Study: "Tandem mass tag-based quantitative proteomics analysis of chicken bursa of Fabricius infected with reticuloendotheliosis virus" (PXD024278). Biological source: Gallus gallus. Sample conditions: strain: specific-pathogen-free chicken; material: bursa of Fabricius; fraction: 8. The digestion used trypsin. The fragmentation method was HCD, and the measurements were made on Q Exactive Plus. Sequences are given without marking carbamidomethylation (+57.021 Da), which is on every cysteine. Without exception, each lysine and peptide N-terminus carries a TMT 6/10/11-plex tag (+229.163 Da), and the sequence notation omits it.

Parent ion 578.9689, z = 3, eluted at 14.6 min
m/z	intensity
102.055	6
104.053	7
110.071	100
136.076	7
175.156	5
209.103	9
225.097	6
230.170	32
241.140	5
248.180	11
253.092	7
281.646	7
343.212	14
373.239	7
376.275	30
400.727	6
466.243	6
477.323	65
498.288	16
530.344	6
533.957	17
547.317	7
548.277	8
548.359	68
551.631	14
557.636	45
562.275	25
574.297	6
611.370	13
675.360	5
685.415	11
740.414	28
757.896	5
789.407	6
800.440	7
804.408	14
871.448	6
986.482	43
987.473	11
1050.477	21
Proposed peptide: M(ox)NALEMDHATK
Match probability: 0.99
PTMs: oxidation on M1 | Formula: C67[13C]8H125N17[15N]2O23S2 | Precursor error: +0.1 ppm | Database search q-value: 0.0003 | From protein: Heme oxygenase 1 (HMOX1, P14791) | Precursor neutral mass: 1733.885 Da | Order taken from the database: M1-A3
Peak identities:
102.055	6	imm(E)
104.053	7	imm(M)
110.071	100	imm(H)
136.076	7	none
175.156	5	none
209.103	9	internal HA
225.097	6	internal DH-CO
230.170	32	whole tag
241.140	5	none
248.180	11	none
253.092	7	internal DH
281.646	7	none
343.212	14	y4++
373.239	7	none
376.275	30	y1
400.727	6	y5++
466.243	6	y6++
477.323	65	y2
498.288	16	b3-CH4SO
530.344	6	y3-H2O
533.957	17	none
547.317	7	none
548.277	8	none
548.359	68	y3
551.631	14	none
557.636	45	p-CH4SO+++
562.275	25	b3
574.297	6	none
611.370	13	b4-CH4SO
675.360	5	b4
685.415	11	y4
740.414	28	b5-CH4SO
757.896	5	none
789.407	6	none
800.440	7	y5
804.408	14	b5
871.448	6	b6-CH4SO
986.482	43	b7-CH4SO
987.473	11	none
1050.477	21	b7